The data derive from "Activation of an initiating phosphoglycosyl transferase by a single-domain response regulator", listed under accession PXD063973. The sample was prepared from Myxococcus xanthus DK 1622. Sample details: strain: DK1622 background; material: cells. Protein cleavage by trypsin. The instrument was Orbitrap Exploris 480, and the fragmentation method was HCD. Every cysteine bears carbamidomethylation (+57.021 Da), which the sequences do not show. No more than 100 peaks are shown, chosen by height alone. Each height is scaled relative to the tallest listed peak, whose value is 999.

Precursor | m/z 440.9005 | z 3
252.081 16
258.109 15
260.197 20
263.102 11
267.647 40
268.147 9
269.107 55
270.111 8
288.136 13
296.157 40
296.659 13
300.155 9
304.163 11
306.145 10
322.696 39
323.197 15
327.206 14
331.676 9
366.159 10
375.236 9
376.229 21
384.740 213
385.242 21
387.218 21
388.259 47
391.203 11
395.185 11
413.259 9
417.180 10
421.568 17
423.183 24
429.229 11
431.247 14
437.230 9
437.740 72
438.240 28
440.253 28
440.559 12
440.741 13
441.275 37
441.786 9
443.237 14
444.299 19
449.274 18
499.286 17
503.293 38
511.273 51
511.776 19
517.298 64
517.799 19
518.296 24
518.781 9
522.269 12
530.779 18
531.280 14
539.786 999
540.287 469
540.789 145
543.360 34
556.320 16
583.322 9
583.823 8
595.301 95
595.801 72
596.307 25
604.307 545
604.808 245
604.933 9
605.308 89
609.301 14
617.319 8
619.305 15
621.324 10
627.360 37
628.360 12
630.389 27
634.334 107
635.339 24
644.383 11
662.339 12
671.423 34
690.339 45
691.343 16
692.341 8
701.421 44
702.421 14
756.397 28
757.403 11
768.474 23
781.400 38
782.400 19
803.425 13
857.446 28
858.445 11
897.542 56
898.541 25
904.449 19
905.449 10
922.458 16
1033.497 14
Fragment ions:
539.786 y9^2
604.307 y10^2
540.287 y9^2+i
604.808 y10^2+i
540.789 y9^2+2i
595.301 y10-H2O^2
605.308 y10^2+2i
437.740 y7^2
595.801 y10-H2O^2+i
511.273 y8^2
322.696 y5^2
627.360 y5-NH3
857.446 y7-NH3
438.240 y7^2+i
756.397 y6-NH3
596.307 y10-H2O^2+2i
387.218 y6^2
511.776 y8^2+i
530.779 y9-H2O^2
556.320 y4-NH3
323.197 y5^2+i
531.280 y9-H2O^2+i
443.237 y3-NH3
288.136 internal GFT-H2O
628.360 y5-NH3+i
429.229 y7-NH3^2
644.383 y5
858.445 y7-NH3+i
304.163 y2
757.403 y6-NH3+i
306.145 internal GFT
300.155 b3
Assignment: LEGFTEALRER
P(correct): 99%
PTMs: none; Theoretical neutral mass: 1319.6834 Da; Explained intensity: 66%; Backbone bonds with an ion: 7 of 10; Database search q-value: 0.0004; Taxon: Myxococcus xanthus; Observed mass: 1319.680 Da; Stretches of unproven order: A7-R9, E10-R11